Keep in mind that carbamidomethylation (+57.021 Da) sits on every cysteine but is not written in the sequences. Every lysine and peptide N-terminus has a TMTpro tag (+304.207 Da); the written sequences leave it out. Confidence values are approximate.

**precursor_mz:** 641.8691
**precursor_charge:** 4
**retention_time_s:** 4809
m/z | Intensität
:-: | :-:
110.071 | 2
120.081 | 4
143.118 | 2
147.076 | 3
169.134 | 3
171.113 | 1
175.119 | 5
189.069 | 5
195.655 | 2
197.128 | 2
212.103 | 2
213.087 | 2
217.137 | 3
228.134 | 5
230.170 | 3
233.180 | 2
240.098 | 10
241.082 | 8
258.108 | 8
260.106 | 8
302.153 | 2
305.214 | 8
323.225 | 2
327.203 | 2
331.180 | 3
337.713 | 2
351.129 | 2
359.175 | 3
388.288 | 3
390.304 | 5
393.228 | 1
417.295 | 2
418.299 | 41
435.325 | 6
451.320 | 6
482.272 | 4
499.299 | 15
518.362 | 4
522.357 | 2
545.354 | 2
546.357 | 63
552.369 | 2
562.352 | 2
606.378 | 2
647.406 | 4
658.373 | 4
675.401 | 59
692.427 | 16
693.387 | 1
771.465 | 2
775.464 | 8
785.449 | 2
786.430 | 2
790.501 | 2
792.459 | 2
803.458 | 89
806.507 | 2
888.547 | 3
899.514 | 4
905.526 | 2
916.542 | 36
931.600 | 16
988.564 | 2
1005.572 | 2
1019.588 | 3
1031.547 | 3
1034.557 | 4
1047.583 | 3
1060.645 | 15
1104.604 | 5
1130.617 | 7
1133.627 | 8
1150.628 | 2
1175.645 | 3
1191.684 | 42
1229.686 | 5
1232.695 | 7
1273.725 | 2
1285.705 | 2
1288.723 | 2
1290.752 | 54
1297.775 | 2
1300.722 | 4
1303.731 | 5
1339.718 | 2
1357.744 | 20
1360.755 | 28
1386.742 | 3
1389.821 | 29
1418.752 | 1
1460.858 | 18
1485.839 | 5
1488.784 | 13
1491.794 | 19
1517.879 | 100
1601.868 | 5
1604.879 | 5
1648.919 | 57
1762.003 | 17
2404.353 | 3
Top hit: LQEQLMGAVVMEKPNIR, 99%
Elemental formula: C100[13C]14H196N26[15N]4O31S2; Calculated monoisotopic mass: 2563.4475 Da; Bond coverage: 14 of 16; Organism: Rattus norvegicus; Neutral mass: 2563.447 Da; Order not shown by the fragments: P14-I16
Assigned peaks:
m/z 143.118: internal AV-CO
m/z 171.113: internal AV
m/z 175.119: y1+
m/z 189.069: internal MG
m/z 212.103: internal PN
m/z 228.134: internal NI
m/z 240.098: internal QE-H2O
m/z 258.108: internal QE
m/z 260.106: internal MGA
m/z 302.153: internal LMG
m/z 305.214: whole tag
m/z 327.203: internal GAVV
m/z 359.175: internal MGAV
m/z 390.304: a1+
m/z 418.299: b1+
m/z 482.272: y4-NH3+
m/z 499.299: y4+
m/z 518.362: a2+
m/z 546.357: b2+
m/z 562.352: internal EK
m/z 647.406: a3+
m/z 658.373: b3-NH3+
m/z 675.401: b3+
m/z 775.464: a4+
m/z 785.449: b4-H2O+
m/z 786.430: b4-NH3+
m/z 792.459: internal VMEK
m/z 803.458: b4+
m/z 888.547: a5+
m/z 899.514: b5-NH3+
m/z 916.542: b5+
m/z 931.600: y5+
m/z 1019.588: a6+
m/z 1047.583: b6+
m/z 1060.645: y6+
m/z 1104.604: b7+
m/z 1130.617: b15-NH3++
m/z 1175.645: b8+
m/z 1191.684: y7+
m/z 1273.725: y8-NH3+
m/z 1290.752: y8+
m/z 1389.821: y9+
m/z 1460.858: y10+
m/z 1517.879: y11+
m/z 1648.919: y12+
m/z 1762.003: y13+
Another precursor seems to contribute: TSIAIDTIINQK (3+, m/z 642.39): y1+ 451.320, b3+ 606.378, b5+ 790.501, y4+ 806.507, b6+ 905.526

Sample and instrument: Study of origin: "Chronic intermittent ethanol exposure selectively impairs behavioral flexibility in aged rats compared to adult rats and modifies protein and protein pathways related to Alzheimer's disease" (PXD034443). The sample derives from Rattus norvegicus. Sample conditions: material: hippocampus; time: aged (70 weeks old at start); tmt mix: ethanol gavage and water gavage rats; fraction: 12. Cleavage enzyme: trypsin. Spectra were acquired on Q Exactive HF.